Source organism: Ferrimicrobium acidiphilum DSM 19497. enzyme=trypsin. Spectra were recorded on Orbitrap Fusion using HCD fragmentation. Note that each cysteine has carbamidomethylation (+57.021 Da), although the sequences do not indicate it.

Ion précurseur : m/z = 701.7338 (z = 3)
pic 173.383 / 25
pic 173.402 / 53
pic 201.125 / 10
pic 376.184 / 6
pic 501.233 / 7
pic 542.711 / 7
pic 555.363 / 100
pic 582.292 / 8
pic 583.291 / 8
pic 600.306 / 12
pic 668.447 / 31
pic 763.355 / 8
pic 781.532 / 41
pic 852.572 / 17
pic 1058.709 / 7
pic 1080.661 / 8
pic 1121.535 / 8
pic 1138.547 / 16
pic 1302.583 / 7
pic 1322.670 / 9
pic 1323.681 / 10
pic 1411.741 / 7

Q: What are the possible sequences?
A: EVNTGVYIFDLALLPVAIR
Estimated confidence: 99%
Close rivals: none

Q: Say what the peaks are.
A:
201.125	a2
501.233	b5
555.363	y5
582.292	b6-H2O
600.306	b6
668.447	y6
781.532	y7
852.572	y8
1138.547	b10
1322.670	b12
1323.681	b12 isotope